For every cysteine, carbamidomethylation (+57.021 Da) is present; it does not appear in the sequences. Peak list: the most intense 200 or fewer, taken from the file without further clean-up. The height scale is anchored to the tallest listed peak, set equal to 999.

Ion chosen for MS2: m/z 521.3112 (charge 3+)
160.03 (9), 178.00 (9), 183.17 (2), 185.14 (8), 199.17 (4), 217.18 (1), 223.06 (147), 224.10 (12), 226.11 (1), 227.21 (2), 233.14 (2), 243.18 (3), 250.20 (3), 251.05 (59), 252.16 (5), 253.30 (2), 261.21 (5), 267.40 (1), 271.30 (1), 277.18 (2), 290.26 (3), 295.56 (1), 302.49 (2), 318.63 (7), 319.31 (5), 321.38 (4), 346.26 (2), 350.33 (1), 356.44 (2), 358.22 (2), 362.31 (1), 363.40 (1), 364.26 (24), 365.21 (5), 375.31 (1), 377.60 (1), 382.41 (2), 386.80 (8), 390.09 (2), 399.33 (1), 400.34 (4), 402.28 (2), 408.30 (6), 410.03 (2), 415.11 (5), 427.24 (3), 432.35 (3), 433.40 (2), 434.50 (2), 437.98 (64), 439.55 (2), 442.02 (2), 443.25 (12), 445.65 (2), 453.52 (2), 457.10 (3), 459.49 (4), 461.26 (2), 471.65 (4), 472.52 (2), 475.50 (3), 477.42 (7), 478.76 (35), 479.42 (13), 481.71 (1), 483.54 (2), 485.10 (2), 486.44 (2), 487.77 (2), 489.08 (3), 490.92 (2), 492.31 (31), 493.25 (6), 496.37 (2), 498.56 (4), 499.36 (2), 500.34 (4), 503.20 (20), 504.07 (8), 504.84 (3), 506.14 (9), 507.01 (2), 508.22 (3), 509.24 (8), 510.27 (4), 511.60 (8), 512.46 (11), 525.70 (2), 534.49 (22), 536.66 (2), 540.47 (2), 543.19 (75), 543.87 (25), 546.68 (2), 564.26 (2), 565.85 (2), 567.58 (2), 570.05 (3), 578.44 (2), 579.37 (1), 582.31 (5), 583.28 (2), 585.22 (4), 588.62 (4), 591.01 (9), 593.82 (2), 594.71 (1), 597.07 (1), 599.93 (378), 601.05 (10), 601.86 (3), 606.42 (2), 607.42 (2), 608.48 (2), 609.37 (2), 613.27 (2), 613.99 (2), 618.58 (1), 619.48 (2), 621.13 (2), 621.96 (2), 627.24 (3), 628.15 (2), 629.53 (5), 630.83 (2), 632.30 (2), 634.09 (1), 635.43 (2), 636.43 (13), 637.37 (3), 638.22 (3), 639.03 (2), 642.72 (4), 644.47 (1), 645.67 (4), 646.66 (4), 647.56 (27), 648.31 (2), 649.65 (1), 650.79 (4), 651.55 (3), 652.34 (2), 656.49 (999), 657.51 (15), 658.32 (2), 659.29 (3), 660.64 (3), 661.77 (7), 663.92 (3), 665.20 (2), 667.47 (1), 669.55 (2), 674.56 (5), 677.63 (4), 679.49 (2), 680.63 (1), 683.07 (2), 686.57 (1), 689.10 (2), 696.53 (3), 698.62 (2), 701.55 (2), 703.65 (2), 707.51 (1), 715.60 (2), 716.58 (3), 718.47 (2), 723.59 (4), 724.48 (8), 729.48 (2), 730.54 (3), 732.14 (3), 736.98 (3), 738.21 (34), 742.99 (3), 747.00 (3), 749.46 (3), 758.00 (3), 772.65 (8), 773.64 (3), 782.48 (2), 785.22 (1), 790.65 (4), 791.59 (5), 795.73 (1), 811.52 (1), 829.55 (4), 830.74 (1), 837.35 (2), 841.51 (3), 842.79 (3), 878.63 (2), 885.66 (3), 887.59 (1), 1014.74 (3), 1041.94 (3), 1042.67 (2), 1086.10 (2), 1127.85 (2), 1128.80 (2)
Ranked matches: {"SYILEAIK(+8)DSLK(+8)R(+10)": "high"}
Molecular formula: C51[13C]18H118N10[15N]8O21 | Precursor mass error: +2.1 ppm | Backbone bonds with an ion: 5 of 12 | Observed mass: 1560.912 Da
Ion assignments: 223.06 a2 | 251.05 b2 | 364.26 b3 | 365.21 b3 M+1 | 437.98 y11+++ | 478.76 y8++ | 492.31 y12+++ | 503.20 y4-H2O | 504.07 y4-H2O M+1 | 534.49 y9-H2O++ | 543.19 y9++ | 599.93 y10++ | 647.56 y11-H2O++ | 656.49 y11++ | 738.21 y12++

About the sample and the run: Organism of origin: Staphylococcus aureus subsp. aureus str. Newman. Cleavage enzyme: trypsin. Fragmentation type: CID. Low-resolution MS/MS; allow 0.5 m/z on fragment masses.